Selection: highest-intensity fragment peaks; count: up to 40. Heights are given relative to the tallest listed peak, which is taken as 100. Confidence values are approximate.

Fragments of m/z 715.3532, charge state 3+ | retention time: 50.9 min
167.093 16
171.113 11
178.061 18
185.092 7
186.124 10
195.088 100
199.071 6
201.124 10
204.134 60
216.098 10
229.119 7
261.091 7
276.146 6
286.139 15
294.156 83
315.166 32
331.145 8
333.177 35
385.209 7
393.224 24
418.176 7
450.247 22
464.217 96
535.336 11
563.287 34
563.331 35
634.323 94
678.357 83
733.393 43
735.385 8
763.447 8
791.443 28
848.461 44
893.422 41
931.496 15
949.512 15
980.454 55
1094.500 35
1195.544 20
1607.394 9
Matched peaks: [(204.134, "y2"), (333.177, "y3"), (167.093, "y3++"), (464.217, "y4"), (563.287, "y5"), (634.323, "y6"), (733.393, "y7"), (893.422, "y8"), (980.454, "y9"), (1094.500, "y10"), (1195.544, "y11"), (195.088, "b2"), (294.156, "b3"), (393.224, "b4"), (450.247, "b5"), (563.331, "b6"), (678.357, "b7"), (791.443, "b8"), (848.461, "b9"), (949.512, "b10"), (186.124, "y2-H2O"), (315.166, "y3-H2O"), (276.146, "b3-H2O"), (931.496, "b10-H2O"), (535.336, "a6"), (763.447, "a8"), (171.113, "internal-GI"), (201.124, "internal-ID-CO"), (216.098, "internal-TN"), (229.119, "internal-ID"), (261.091, "internal-ME"), (286.139, "internal-GID"), (331.145, "internal-C[+57.0215]VA"), (385.209, "internal-VGID"), (418.176, "internal-SC[+57.0215]VA")]
Interpretation: GHVVGIDLGTTNSC[+57.0215]VAVMEGK
Assignment confidence: 99%
Calculated monoisotopic mass: 2143.0402 Da
Share of listed intensity explained: 96%
Bond coverage: 18 of 20
Species: Schistosoma mansoni
Precursor neutral mass: 2143.038 Da
Order not fixed by the main ion series: G1-H2, G20-K21

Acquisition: Sample origin: Schistosoma mansoni. Recorded for this sample: material: esophageal fragment; time: adult, 45 days after mouse infection. Enzymatic digestion was performed using trypsin.